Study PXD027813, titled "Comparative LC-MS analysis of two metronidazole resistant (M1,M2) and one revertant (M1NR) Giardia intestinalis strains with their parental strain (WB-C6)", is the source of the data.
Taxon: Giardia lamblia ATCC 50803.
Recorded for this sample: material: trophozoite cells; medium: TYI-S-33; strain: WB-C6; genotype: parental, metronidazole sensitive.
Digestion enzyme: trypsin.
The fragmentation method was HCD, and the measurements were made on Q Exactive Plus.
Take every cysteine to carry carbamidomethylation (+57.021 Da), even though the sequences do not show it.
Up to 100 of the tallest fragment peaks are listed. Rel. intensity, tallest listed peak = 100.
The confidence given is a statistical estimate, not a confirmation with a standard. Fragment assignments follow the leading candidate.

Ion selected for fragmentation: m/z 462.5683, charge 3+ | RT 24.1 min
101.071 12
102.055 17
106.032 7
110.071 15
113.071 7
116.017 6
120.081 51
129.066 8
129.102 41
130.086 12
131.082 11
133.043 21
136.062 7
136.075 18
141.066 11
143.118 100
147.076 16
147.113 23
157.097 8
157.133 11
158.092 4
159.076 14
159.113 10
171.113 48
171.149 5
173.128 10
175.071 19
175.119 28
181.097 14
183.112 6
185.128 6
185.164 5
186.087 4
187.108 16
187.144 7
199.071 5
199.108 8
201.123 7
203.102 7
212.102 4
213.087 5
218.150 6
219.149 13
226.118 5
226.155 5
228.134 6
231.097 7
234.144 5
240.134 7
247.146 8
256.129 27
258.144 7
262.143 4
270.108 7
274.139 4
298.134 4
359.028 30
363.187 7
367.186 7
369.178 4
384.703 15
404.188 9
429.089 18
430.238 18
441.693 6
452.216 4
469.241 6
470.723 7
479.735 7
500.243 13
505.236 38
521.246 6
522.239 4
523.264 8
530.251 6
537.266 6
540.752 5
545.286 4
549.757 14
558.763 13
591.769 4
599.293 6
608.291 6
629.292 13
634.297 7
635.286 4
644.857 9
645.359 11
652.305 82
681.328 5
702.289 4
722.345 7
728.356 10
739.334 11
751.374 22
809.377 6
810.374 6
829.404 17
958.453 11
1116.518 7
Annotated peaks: y(1) +K (147.113), y(2) +D (262.143), y(3) +T (363.187), y(4) +H (500.243), y(5) +E (629.292), y(6) +V (728.356), y(7) +T (829.404), y(8) +E (958.453), y(8)++ (479.735), y(9)++ +T (530.251), y(10) +G (1116.518), y(10)++ (558.763), y(11)++ +V (608.291), b(2) +AV (171.113), y(1)-H2O (129.102), y(1)-NH3 (130.086), y(8)-H2O++ (470.723), y(9)-H2O++ (521.246), y(10)-H2O++ (549.757), y(11)-H2O++ (599.293), a(2) (143.118), VGT-H2O internal (240.134), VGT internal (258.144), imm E (102.055), imm H (110.071)
Interpretation: AVVGTETVEHTDK (almost certain)
Calculated monoisotopic mass: 1384.6834 Da | Precursor error: -0.3 ppm | Share of listed intensity explained: 33% | Backbone bonds with an ion: 11 of 12 | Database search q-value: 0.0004 | Protein: Cilia- and flagella-associated protein 206 (GL50803_0010875, A0A644F3X5) | Organism: Giardia intestinalis | Order not shown by the fragments: A1-V2